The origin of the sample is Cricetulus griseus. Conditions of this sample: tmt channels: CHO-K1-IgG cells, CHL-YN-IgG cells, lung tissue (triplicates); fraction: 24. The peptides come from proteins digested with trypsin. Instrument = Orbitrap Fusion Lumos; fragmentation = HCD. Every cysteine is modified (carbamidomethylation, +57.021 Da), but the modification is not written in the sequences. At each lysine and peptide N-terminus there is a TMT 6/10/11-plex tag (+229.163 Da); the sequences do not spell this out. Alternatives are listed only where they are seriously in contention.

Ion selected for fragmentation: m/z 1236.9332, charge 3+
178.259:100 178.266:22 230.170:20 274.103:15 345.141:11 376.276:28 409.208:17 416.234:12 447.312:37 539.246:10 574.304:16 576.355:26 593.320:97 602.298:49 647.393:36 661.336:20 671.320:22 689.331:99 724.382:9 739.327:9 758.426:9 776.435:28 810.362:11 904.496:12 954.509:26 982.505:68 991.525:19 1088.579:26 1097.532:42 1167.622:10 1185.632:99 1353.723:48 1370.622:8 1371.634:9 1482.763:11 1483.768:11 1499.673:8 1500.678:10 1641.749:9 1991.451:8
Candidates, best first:
  GEGESPPVN[Deamidated]GTDEAAGATGDAIEPAPPSQEAEAK	very high, 99%
Chemical formula: C150[13C]8H248N38[15N]2O62
Error: +2.3 ppm
Matched intensity: 86%
Precursor neutral mass: 3707.778 Da
Identified fragments: y1 (376.276); y2 (447.312); y3 (576.355); y4 (647.393); y5 (776.435); y6 (904.496); y7 (991.525); y8 (1088.579); y9 (1185.632); y9²⁺ (593.320); y11 (1353.723); y12 (1482.763); b2 (416.234); b4 (602.298); b5 (689.331); b8 (982.505); b9 (1097.532); b12 (1370.622); b13 (1499.673); b15 (1641.749); y5-H2O (758.426); y9-H2O (1167.622); b5-H2O (671.320); a4 (574.304); a5 (661.336); a8 (954.509); int. GES (274.103); int. SQE (345.141); int. PPVN[Deamidated] (409.208); int. PPSQE (539.246); whole tag (230.170); b12 M+1 (1371.634); y12 M+1 (1483.768); b13 M+1 (1500.678)